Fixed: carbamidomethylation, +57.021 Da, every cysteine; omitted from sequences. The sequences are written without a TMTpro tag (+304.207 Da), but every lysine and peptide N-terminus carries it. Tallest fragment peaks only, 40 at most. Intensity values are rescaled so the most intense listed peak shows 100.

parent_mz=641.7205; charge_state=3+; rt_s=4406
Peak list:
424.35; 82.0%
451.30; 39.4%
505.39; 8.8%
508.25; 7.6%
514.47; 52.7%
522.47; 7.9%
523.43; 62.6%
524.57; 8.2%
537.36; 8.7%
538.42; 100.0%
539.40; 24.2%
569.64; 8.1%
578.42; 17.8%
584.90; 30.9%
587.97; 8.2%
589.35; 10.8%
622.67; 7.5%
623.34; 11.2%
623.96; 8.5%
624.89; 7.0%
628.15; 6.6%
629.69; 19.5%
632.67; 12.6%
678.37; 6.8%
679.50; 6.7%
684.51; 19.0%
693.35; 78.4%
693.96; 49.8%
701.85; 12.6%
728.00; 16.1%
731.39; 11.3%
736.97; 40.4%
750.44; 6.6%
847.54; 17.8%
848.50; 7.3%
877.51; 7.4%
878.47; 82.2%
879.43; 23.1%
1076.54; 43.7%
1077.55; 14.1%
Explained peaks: 424.35 is y5++ | 451.30 is y1 | 505.39 is b2 | 523.43 is y7++ | 538.42 is y2 | 539.40 is y2 isotope | 578.42 is b8-H2O++ | 684.51 is b10-H2O++ | 693.35 is b10++ | 728.00 is b11-H2O++ | 731.39 is b4 | 736.97 is b11++ | 750.44 is y4 | 847.54 is y5 | 848.50 is y5 isotope | 878.47 is b5 | 879.43 is b5 isotope | 1076.54 is b7 | 1077.55 is b7 isotope
Putative peptide: TVPEFPTPLVSK
Chance of being right: 99%
Could also be: none
Mods: only the fixed ones; Monoisotopic mass: 1922.1374 Da; Mass error: +1.2 ppm; Share of listed intensity explained: 70%; Bonds covered: 7 of 11; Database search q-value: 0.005; Protein match: Inward rectifier potassium channel 13 (KCNJ13, O60928); Residues: 321-332; Observed mass: 1922.140 Da; Residues the ladder does not order: T1-V2, P3-E4, P6-T7, L9-V10

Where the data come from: This one is from Homo sapiens. Experimental condition: material: retina (macular punch inferior to fovea); mixed in multiplex: post-mortem interval 12 h and 18 h, 7 donors; fraction: high pH fraction 31% acetonitrile. The peptides result from digestion with trypsin. Recorded with CID fragmentation (instrument: Orbitrap Eclipse). MS2 resolution: low (0.5 m/z tolerance).